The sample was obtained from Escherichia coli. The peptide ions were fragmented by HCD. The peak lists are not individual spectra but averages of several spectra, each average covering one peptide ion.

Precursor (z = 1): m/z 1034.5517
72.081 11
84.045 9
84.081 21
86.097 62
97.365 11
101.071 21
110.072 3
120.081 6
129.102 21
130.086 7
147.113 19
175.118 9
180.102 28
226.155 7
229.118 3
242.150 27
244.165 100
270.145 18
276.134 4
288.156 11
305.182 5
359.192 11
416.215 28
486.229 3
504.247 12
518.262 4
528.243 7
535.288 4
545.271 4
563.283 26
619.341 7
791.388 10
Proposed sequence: SSLQFIDPK - near certain
Modified residues: none | Molecular formula: C47H75N11O15 | Calculated mass: 1033.5444 Da | Protein match: Outer membrane protein assembly factor BamC (bamC, P0A903) | Organism: Escherichia coli | Order taken from the database: S1-L3
Annotation: 244.165 -> y2, 86.097 -> Imm-L/I, 416.215 -> b4, 242.150 -> internal LQ, 563.283 -> b5, 101.071 -> Imm-Q, 84.081 -> Imm-K-NH3, 129.102 -> y1-H2O, 147.113 -> y1, 504.247 -> internal QFID, 288.156 -> b3, 359.192 -> y3, 791.388 -> b7, 84.045 -> Imm-Q-NH3, 619.341 -> y5, 226.155 -> y2-H2O, 120.081 -> Imm-F, 545.271 -> b5-H2O, 276.134 -> internal QF, 535.288 -> a5, 229.118 -> internal ID